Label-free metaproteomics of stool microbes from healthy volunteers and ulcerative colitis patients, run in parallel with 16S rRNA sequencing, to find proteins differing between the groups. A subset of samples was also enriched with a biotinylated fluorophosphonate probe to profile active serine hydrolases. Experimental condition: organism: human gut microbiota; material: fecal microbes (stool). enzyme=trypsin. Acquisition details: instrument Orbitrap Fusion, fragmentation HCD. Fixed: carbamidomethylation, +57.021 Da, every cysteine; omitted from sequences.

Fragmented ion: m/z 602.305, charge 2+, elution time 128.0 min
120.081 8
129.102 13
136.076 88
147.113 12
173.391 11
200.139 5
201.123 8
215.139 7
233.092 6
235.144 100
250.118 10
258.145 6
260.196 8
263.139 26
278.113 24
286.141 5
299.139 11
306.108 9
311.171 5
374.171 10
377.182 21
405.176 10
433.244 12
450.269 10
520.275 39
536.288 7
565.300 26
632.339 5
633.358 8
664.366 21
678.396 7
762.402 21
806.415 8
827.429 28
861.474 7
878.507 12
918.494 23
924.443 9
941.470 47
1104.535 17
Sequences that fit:
#1 VYNYVDW(kyn)IK | highly likely
Modifications: oxidation to kynurenine on W7
Chemical formula: C58H82N12O16
Explained intensity: 69%
Bond coverage: 8 of 8
Neutral mass: 1202.595 Da
Order not fixed by the main ion series: none
Annotation: 235.144 is a2, 136.076 is imm Y, 941.470 is y7, 827.429 is y6, 565.300 is y4, 263.139 is b2, 278.113 is YN internal, 664.366 is y5, 377.182 is b3, 1104.535 is y8, 129.102 is y1-H2O, 147.113 is y1, 433.244 is y3-NH3, 250.118 is YN-CO internal, 405.176 is VDW(kyn) internal, 450.269 is y3, 306.108 is DW(kyn) internal, 924.443 is y7-NH3, 260.196 is y2